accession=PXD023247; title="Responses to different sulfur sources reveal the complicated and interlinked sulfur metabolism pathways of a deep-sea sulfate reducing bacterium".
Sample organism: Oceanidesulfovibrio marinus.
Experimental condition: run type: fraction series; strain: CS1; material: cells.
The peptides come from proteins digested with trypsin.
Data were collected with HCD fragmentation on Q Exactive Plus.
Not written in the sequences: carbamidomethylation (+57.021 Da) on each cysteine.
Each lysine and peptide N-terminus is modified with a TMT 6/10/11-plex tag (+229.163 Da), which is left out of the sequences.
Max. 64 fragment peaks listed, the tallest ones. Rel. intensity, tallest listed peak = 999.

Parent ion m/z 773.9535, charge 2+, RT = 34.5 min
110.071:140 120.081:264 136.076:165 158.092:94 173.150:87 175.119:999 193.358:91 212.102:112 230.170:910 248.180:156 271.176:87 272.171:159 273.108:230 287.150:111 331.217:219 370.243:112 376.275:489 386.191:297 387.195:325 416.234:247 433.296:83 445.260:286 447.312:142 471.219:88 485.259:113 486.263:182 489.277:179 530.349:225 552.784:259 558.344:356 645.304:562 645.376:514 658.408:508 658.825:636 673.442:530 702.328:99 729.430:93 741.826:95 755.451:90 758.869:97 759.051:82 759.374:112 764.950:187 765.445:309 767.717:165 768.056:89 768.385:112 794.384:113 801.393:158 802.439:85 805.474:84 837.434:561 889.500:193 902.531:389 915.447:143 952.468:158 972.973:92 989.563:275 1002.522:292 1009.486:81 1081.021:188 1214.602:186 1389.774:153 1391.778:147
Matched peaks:
* 376.275 = y1 +K
* 447.312 = y2 +A
* 658.408 = y4 +PN
* 805.474 = y5 +F
* 902.531 = y6 +P
* 989.563 = y7 +S
* 331.217 = b1 +T
* 445.260 = b2 +N
* 558.344 = b3 +I
* 645.376 = b4 +S
* 889.500 = b6 +PF
* 530.349 = a3
* 764.950 = precursor-18^2
* 765.445 = precursor-17^2
* 120.081 = imm F
* 230.170 = intact tag
First choice: TNISPFPNAK - confident, 99%
Modified residues: only the fixed ones
Formula: C65[13C]8H117N15[15N]2O19
Precursor error: +0.2 ppm
Organism: Oceanidesulfovibrio marinus
Cleavage: one end was not made by the enzyme
Order taken from the database: P7-N8